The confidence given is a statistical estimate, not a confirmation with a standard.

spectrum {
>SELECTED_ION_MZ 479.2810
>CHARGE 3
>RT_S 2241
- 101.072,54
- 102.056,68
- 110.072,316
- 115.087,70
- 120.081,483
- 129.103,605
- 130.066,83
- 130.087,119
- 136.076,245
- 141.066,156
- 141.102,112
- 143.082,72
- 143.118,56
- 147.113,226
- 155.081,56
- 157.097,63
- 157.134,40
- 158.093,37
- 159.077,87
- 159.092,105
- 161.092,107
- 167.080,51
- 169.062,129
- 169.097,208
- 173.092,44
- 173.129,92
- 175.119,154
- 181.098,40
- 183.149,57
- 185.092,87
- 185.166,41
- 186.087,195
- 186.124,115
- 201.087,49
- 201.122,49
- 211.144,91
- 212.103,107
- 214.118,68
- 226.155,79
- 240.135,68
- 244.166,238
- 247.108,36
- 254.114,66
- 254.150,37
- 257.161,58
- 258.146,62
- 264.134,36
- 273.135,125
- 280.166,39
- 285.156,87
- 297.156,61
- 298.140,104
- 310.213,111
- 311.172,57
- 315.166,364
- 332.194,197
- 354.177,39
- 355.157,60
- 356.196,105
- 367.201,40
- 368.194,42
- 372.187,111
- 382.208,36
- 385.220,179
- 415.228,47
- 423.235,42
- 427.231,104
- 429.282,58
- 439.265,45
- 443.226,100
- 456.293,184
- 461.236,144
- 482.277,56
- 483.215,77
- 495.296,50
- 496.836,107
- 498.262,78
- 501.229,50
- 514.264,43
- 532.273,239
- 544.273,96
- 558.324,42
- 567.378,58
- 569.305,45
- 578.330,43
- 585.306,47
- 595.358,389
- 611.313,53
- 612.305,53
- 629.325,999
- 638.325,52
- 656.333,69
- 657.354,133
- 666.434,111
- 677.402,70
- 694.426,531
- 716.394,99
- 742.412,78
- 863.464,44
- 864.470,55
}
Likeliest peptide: KANAPLVIPAEGQK, 0.99
Modified residues: none
Error: +1.2 ppm
Share of listed intensity explained: 45%
Cleavages seen: 9 of 13
Protein match: Unconventional myosin-VIIb (MYO7B, Q6PIF6)
Residues: 879-892
Neutral mass: 1434.821 Da
Order not fixed by the main ion series: K1-A4, G12-Q13
Labelled peaks:
y1	147.113
y3	332.194
y4	461.236
y5	532.273
y6	629.325
y6++	315.166
y7	742.412
b4	385.220
b5	482.277
b6	595.358
b7	694.426
y1-H2O	129.103
y1-NH3	130.087
y2-H2O	257.161
y2-NH3	258.146
y4-H2O	443.226
y5-H2O	514.264
y6-H2O	611.313
y6-NH3	612.305
b3-NH3	297.156
b4-NH3	368.194
b6-NH3	578.330
b7-NH3	677.402
a7	666.434
internal-PAE	298.140
internal-PLV	310.213
internal-ANAP	354.177
Q immonium	101.072
E immonium	102.056

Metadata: Origin (species): Homo sapiens. The sample: material: colon tissue; method: LC-MS/MS, Q Exactive HF. Digestion: trypsin. The method of fragmentation was HCD.